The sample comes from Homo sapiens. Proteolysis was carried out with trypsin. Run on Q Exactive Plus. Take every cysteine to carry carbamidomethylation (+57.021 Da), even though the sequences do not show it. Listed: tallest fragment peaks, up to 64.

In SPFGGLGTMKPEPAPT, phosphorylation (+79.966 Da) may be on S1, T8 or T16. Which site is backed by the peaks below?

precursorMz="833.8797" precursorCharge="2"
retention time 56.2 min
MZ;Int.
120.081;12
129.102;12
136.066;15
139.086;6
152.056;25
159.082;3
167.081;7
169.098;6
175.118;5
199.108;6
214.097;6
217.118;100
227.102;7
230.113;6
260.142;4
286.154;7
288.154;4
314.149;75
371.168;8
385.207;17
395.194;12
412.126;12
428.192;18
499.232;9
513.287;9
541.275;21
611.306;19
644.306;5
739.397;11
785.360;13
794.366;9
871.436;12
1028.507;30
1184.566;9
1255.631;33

Localization to S1 is in line with b3+ at 412.126, y10+ at 1028.507 and y13+ at 1255.631; localization to T8 is not. y2+ at 217.118, y10+ at 1028.507 and y13+ at 1255.631 will fit S1 but will not fit T16. The modification is located at S1, i.e. S(ph)PFGGLGTMKPEPAPT.

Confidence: very high, 99%
Peak labels: 217.118 = y2+ | 288.154 = y3+ | 385.207 = y4+ | 611.306 = y6+ | 739.397 = y7+ | 1028.507 = y10+ | 1255.631 = y13+ | 412.126 = b3+ | 199.108 = y2-H2O+ | 167.081 = b2-H3PO4+ | 314.149 = b3-H3PO4+ | 371.168 = b4-H3PO4+ | 428.192 = b5-H3PO4+ | 541.275 = b6-H3PO4+ | 1184.566 = b12-H3PO4+ | 169.098 = internal PA | 227.102 = internal PE | 260.142 = internal MK | 395.194 = internal PEPA | 120.081 = imm. F